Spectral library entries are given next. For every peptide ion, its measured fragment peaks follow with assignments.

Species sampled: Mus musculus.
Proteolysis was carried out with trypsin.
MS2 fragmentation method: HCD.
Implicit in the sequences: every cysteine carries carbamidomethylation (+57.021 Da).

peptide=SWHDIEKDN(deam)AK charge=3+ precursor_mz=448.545
95.061 / 5
102.055 / 6 [imm. E]
110.071 / 44 [imm. H]
115.050 / 6
120.081 / 9
129.102 / 56 [y1-H2O+]
130.086 / 19 [y1-NH3+]
132.080 / 8
136.076 / 12
147.113 / 29 [y1+]
149.045 / 6
151.041 / 4
158.092 / 4
167.056 / 10
168.056 / 7
169.051 / 5
171.149 / 9
173.128 / 8
175.119 / 25
200.139 / 5 [y2-H2O+]
201.123 / 6 [y2-NH3+]
214.154 / 5
216.389 / 14
218.150 / 35 [y2+]
225.041 / 4
225.098 / 6
240.134 / 5
246.124 / 24 [a2+]
253.093 / 11
272.172 / 22
274.118 / 8 [b2+]
313.656 / 4
333.177 / 12 [y3+]
342.019 / 5
343.015 / 8
344.017 / 13
359.027 / 8
360.028 / 35
361.025 / 54
362.026 / 100
362.184 / 6
391.229 / 5
395.201 / 8
411.176 / 5 [b3+]
414.192 / 8
427.190 / 7
430.088 / 5
430.184 / 7
431.087 / 5
432.087 / 12
439.258 / 12
506.229 / 7 [b8++]
526.203 / 8 [b4+]
526.755 / 7 [y9-H2O++]
529.259 / 4
535.759 / 22 [y9++]
572.251 / 8
576.296 / 6 [y5+]
626.217 / 7
626.312 / 5
671.416 / 8
698.332 / 13
758.453 / 11
853.365 / 7
Confidence: 99%